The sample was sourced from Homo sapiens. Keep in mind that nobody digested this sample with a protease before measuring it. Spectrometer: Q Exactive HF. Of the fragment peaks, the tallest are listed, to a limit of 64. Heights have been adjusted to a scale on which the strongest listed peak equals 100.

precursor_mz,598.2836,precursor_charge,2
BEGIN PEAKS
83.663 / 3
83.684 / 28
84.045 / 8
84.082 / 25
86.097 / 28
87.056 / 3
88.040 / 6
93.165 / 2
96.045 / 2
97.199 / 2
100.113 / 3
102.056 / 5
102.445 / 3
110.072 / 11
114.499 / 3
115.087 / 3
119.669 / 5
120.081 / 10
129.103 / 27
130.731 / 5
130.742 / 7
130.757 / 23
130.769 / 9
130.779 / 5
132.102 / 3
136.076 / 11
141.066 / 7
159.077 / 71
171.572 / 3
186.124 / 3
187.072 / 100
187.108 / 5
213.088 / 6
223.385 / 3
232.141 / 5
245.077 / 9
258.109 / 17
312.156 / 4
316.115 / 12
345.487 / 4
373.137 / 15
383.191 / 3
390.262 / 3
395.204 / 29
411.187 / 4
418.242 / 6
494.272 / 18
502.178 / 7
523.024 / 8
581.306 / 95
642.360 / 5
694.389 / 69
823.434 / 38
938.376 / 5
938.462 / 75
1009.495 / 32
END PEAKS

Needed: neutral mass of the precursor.
1194.553 Da = 2 × (m/z − 1.00728).

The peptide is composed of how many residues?
11 residues long.

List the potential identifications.
DAADELSVGRY, 0.99

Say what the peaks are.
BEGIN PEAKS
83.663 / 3 ?
83.684 / 28 ?
84.045 / 8 E-H2O immonium
84.082 / 25 ?
86.097 / 28 L/I immonium
87.056 / 3 ?
88.040 / 6 a1
93.165 / 2 ?
96.045 / 2 ?
97.199 / 2 ?
100.113 / 3 ?
102.056 / 5 E immonium
102.445 / 3 ?
110.072 / 11 ?
114.499 / 3 ?
115.087 / 3 ?
119.669 / 5 ?
120.081 / 10 ?
129.103 / 27 ?
130.731 / 5 ?
130.742 / 7 ?
130.757 / 23 ?
130.769 / 9 ?
130.779 / 5 ?
132.102 / 3 ?
136.076 / 11 Y immonium
141.066 / 7 ?
159.077 / 71 a2
171.572 / 3 ?
186.124 / 3 ?
187.072 / 100 b2
187.108 / 5 SV internal
213.088 / 6 ?
223.385 / 3 ?
232.141 / 5 ?
245.077 / 9 DE internal
258.109 / 17 b3
312.156 / 4 ?
316.115 / 12 ADE internal
345.487 / 4 ?
373.137 / 15 b4
383.191 / 3 ?
390.262 / 3 ?
395.204 / 29 y3
411.187 / 4 ?
418.242 / 6 ?
494.272 / 18 y4
502.178 / 7 b5
523.024 / 8 ?
581.306 / 95 y5
642.360 / 5 ?
694.389 / 69 y6
823.434 / 38 y7
938.376 / 5 ?
938.462 / 75 y8
1009.495 / 32 y9
END PEAKS

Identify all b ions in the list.
b2, b3, b4 and b5.

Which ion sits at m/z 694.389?
The signal at m/z 694.389 corresponds to y6, namely the last 6 residues (LSVGRY), charge 1+.

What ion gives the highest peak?
The ion at m/z 187.072 is b2, corresponding to the first 2 residues (DA), charge 1+.